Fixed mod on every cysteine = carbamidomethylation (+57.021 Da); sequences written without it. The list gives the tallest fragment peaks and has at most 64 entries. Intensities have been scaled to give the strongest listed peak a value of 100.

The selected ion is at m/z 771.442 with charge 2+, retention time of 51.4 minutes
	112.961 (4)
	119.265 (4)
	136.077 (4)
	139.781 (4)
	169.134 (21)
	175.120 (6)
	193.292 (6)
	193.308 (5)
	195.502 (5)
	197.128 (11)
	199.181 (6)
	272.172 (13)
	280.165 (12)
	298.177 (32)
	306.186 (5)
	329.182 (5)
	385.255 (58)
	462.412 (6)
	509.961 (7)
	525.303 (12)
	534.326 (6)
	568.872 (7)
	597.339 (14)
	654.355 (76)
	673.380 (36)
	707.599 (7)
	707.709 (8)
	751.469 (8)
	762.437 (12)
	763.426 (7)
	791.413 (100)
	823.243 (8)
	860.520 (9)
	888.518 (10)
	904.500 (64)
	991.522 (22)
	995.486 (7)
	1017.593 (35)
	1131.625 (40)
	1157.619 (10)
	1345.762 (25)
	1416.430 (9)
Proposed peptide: PVTLNLLHGPDLPR
Estimated confidence: 99%
Chemical formula: C70H116N20O19 | Calculated monoisotopic mass: 1540.8726 Da | Observed mass: 1540.869 Da | Stretches of unproven order: P1-V2, P10-D11
Labelled peaks: a(2) 169.134 | y(1) 175.120 | b(2) 197.128 | y(2) 272.172 | b(3)-H2O 280.165 | b(3) 298.177 | int TLN 329.182 | y(3) 385.255 | b(5) 525.303 | y(5) 597.339 | y(6) 654.355 | y(12)^2+ 673.380 | b(7) 751.469 | prec-H2O^2+ 762.437 | y(7) 791.413 | b(8) 888.518 | y(8) 904.500 | y(9) 1017.593 | y(10) 1131.625 | b(11) 1157.619 | y(12) 1345.762

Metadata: Taxon: Homo sapiens. Frag. method: HCD.